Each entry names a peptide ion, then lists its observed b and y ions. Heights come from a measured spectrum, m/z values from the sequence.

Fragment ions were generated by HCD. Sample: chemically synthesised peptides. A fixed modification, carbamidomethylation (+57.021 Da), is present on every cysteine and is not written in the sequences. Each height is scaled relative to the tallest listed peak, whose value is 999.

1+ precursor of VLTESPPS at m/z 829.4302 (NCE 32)
mz=203.1026, h=210, ion=y2
mz=213.1598, h=40, ion=b2
mz=300.1554, h=999, ion=y3
mz=314.2074, h=20, ion=b3
mz=387.1874, h=80, ion=y4
mz=627.3348, h=10, ion=b6

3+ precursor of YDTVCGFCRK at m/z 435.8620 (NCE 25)
mz=147.1128, h=10, ion=y1
mz=279.0975, h=110, ion=b2
mz=303.2139, h=10, ion=y2
mz=334.1709, h=20, ion=y5^2
mz=380.1452, h=10, ion=b3
mz=414.1862, h=270, ion=y6^2
mz=463.2446, h=30, ion=y3
mz=463.7204, h=150, ion=y7^2
mz=514.2442, h=639, ion=y8^2
mz=571.7577, h=999, ion=y9^2
mz=610.3130, h=20, ion=y4
mz=667.3344, h=110, ion=y5
mz=827.3651, h=170, ion=y6
mz=926.4335, h=20, ion=y7

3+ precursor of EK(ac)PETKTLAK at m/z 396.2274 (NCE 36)
mz=147.1128, h=999, ion=y1
mz=199.1077, h=599, ion=b3^2
mz=218.1499, h=529, ion=y2
mz=300.1554, h=190, ion=b2
mz=331.2340, h=160, ion=y3
mz=432.2816, h=330, ion=y4
mz=444.2635, h=330, ion=y8^2
mz=560.3766, h=120, ion=y5
mz=661.4243, h=350, ion=y6
mz=790.4669, h=220, ion=y7

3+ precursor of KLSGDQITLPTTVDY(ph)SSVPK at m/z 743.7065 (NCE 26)
mz=147.1128, h=20, ion=y1
mz=244.1656, h=380, ion=y2
mz=343.2340, h=20, ion=y3
mz=371.7083, h=10, ion=b7^2
mz=422.2322, h=100, ion=b8^2
mz=478.7742, h=30, ion=b9^2
mz=487.7152, h=60, ion=y8^2
mz=501.2667, h=20, ion=b5
mz=517.2980, h=50, ion=y5
mz=527.3006, h=30, ion=b10^2
mz=538.2390, h=50, ion=y9^2
mz=577.8244, h=20, ion=b11^2
mz=629.3253, h=80, ion=b6
mz=637.2892, h=999, ion=y11^2
mz=693.8312, h=90, ion=y12^2
mz=742.4094, h=130, ion=b7
mz=744.3551, h=130, ion=y13^2
mz=760.3277, h=110, ion=y6
mz=843.4570, h=240, ion=b8
mz=875.3546, h=450, ion=y7
mz=956.5411, h=929, ion=b9
mz=974.4230, h=230, ion=y8
mz=1075.4707, h=180, ion=y9
mz=1154.6416, h=60, ion=b11
mz=1176.5184, h=90, ion=y10
mz=1273.5712, h=310, ion=y11

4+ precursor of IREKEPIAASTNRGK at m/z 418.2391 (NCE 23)
mz=147.1128, h=10, ion=y1
mz=264.1686, h=40, ion=b4^2
mz=270.1924, h=20, ion=b2
mz=288.1666, h=20, ion=y5^2
mz=306.5103, h=10, ion=y9^3
mz=328.6899, h=609, ion=b5^2
mz=331.6826, h=80, ion=y6^2
mz=338.8612, h=889, ion=y10^3
mz=367.2012, h=130, ion=y7^2
mz=377.2163, h=110, ion=b6^2
mz=399.2350, h=40, ion=b3
mz=402.7198, h=609, ion=y8^2
mz=424.5737, h=10, ion=y12^3
mz=433.7584, h=170, ion=b7^2
mz=459.2618, h=180, ion=y9^2
mz=469.2769, h=60, ion=b8^2
mz=474.2783, h=60, ion=y4
mz=489.6073, h=10, ion=b13^3
mz=504.7955, h=50, ion=b9^2
mz=507.7882, h=999, ion=y10^2
mz=508.6145, h=40, ion=b14^3
mz=519.6216, h=20, ion=y14^3
mz=527.3300, h=160, ion=b4
mz=548.3115, h=30, ion=b10^2
mz=572.3094, h=30, ion=y11^2
mz=575.3260, h=40, ion=y5
mz=656.3726, h=250, ion=b5
mz=662.3580, h=60, ion=y6
mz=733.3951, h=30, ion=y7
mz=804.4323, h=60, ion=y8

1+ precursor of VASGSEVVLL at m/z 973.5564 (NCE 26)
mz=245.1860, h=20, ion=y2
mz=402.1983, h=30, ion=b5
mz=443.3228, h=10, ion=y4
mz=531.2409, h=430, ion=b6
mz=572.3654, h=10, ion=y5
mz=630.3093, h=999, ion=b7
mz=729.3777, h=809, ion=b8
mz=803.4509, h=20, ion=y8
mz=842.4618, h=420, ion=b9

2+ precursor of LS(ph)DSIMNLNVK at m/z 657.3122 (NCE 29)
mz=147.1128, h=300, ion=y1
mz=246.1812, h=50, ion=y2
mz=281.0897, h=140, ion=b2
mz=294.1792, h=90, ion=y5^2
mz=360.2242, h=240, ion=y3
mz=416.2415, h=50, ion=y7^2
mz=473.3082, h=180, ion=y4
mz=587.3511, h=440, ion=y5
mz=718.3916, h=999, ion=y6
mz=831.4757, h=290, ion=y7
mz=918.5077, h=320, ion=y8
mz=1033.5347, h=200, ion=y9
mz=1200.5330, h=80, ion=y10

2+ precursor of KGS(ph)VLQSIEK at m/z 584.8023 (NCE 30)
mz=147.1128, h=999, ion=y1
mz=186.1237, h=758, ion=b2
mz=276.1554, h=912, ion=y2
mz=353.1221, h=103, ion=b3
mz=389.2395, h=207, ion=y3
mz=476.2715, h=706, ion=y4
mz=565.2745, h=155, ion=b5
mz=604.3301, h=413, ion=y5
mz=693.3331, h=189, ion=b6
mz=717.4141, h=706, ion=y6
mz=780.3652, h=276, ion=b7
mz=816.4825, h=551, ion=y7
mz=893.4492, h=310, ion=b8
mz=983.4809, h=207, ion=y8
mz=1022.4918, h=448, ion=b9
mz=1040.5023, h=396, ion=y9

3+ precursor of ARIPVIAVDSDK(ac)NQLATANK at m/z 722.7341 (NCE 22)
mz=147.1128, h=200, ion=y1
mz=261.1557, h=400, ion=y2
mz=332.1928, h=470, ion=y3
mz=341.2296, h=120, ion=b3
mz=361.2396, h=440, ion=b7^2
mz=410.7738, h=240, ion=b8^2
mz=430.2352, h=20, ion=y8^2
mz=433.2405, h=999, ion=y4
mz=468.2873, h=140, ion=b9^2
mz=504.2776, h=779, ion=y5
mz=511.8033, h=80, ion=b10^2
mz=515.2880, h=160, ion=y9^2
mz=537.3508, h=260, ion=b5
mz=572.8015, h=120, ion=y10^2
mz=616.3175, h=290, ion=y11^2
mz=617.3617, h=500, ion=y6
mz=650.4348, h=529, ion=b6
mz=654.3695, h=240, ion=b12^2
mz=673.8309, h=210, ion=y12^2
mz=711.3910, h=330, ion=b13^2
mz=721.4719, h=659, ion=b7
mz=723.3652, h=979, ion=y13^2
mz=745.4203, h=200, ion=y7
mz=758.8837, h=110, ion=y14^2
mz=775.4203, h=729, ion=b14^2
mz=815.4258, h=30, ion=y15^2
mz=820.5403, h=440, ion=b8
mz=831.9623, h=589, ion=b15^2
mz=859.4632, h=689, ion=y8
mz=867.4809, h=679, ion=b16^2
mz=918.0047, h=350, ion=b17^2
mz=935.5673, h=340, ion=b9
mz=953.5233, h=210, ion=b18^2
mz=1010.5447, h=170, ion=b19^2
mz=1022.5993, h=80, ion=b10
mz=1029.5687, h=190, ion=y9
mz=1137.6262, h=90, ion=b11
mz=1144.5957, h=220, ion=y10
mz=1231.6277, h=200, ion=y11
mz=1307.7318, h=70, ion=b12
mz=1346.6547, h=380, ion=y12

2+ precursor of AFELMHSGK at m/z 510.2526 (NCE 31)
mz=147.1128, h=40, ion=y1
mz=204.1343, h=50, ion=y2
mz=219.1128, h=619, ion=b2
mz=291.1663, h=270, ion=y3
mz=336.6785, h=30, ion=y6^2
mz=348.1554, h=230, ion=b3
mz=401.1998, h=100, ion=y7^2
mz=428.2252, h=380, ion=y4
mz=461.2395, h=40, ion=b4
mz=474.7340, h=340, ion=y8^2
mz=559.2657, h=450, ion=y5
mz=672.3497, h=649, ion=y6
mz=729.3389, h=30, ion=b6
mz=801.3923, h=999, ion=y7
mz=816.3709, h=10, ion=b7
mz=873.3923, h=10, ion=b8
mz=948.4608, h=70, ion=y8

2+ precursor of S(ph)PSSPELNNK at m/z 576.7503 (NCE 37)
mz=147.1128, h=200, ion=y1
mz=261.1557, h=260, ion=y2
mz=265.0584, h=270, ion=b2
mz=352.0904, h=30, ion=b3
mz=357.6927, h=280, ion=y6^2
mz=375.1987, h=380, ion=y3
mz=401.2087, h=20, ion=y7^2
mz=488.2827, h=370, ion=y4
mz=493.2511, h=50, ion=y9^2
mz=617.3253, h=180, ion=y5
mz=714.3781, h=999, ion=y6
mz=801.4101, h=450, ion=y7
mz=888.4421, h=120, ion=y8
mz=985.4949, h=20, ion=y9